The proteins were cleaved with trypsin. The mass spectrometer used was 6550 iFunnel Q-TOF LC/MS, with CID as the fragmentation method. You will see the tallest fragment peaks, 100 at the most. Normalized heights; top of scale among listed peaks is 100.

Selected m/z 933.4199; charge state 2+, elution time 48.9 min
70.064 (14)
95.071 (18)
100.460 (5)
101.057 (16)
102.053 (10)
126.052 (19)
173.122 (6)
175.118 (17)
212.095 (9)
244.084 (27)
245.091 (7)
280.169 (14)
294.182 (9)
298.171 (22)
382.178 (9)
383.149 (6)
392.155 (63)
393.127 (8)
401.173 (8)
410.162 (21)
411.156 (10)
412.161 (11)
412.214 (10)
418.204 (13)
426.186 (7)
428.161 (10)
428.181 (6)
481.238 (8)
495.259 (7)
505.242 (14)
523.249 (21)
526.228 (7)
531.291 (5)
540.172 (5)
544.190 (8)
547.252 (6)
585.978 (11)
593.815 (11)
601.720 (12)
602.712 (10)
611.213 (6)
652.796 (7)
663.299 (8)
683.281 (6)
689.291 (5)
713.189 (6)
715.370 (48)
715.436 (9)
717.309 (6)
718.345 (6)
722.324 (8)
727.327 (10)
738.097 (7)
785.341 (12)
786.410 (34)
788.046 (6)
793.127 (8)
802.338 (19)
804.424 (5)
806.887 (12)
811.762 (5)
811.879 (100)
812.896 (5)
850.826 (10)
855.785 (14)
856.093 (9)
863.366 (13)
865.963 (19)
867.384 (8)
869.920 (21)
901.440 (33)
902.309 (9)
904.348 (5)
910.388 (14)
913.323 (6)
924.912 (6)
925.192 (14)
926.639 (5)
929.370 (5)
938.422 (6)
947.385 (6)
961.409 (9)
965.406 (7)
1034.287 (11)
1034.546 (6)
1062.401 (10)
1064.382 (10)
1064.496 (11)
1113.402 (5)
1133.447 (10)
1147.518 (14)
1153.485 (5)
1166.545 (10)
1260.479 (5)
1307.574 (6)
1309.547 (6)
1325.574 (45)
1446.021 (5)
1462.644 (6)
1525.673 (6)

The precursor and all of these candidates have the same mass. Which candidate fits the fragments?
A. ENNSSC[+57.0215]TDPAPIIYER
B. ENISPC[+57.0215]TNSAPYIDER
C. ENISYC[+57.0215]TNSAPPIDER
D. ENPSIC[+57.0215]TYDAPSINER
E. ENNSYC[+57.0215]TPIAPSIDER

ENPSIC[+57.0215]TYDAPSINER (D). Count the b and y ions that match: 2 for A, 6 for B, 2 for C, 14 for D and 2 for E.

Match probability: 0.99
Peak identities: [(175.118, "y1"), (418.204, "y3"), (531.291, "y4"), (715.370, "y6"), (786.410, "y7"), (901.440, "y8"), (1064.496, "y9"), (1325.574, "y11"), (663.299, "y11²⁺"), (1525.673, "y13"), (811.879, "y14²⁺"), (428.181, "b4"), (802.338, "b7"), (965.406, "b8"), (401.173, "y3-NH3"), (1147.518, "y10-H2O"), (1307.574, "y11-H2O"), (410.162, "b4-H2O"), (411.156, "b4-NH3"), (523.249, "b5-H2O"), (683.281, "b6-H2O"), (947.385, "b8-H2O"), (1062.401, "b9-H2O"), (1133.447, "b10-H2O"), (102.053, "a1"), (924.912, "p-NH3²⁺"), (540.172, "C[+57.0215]TYD internal"), (70.064, "immonium P")]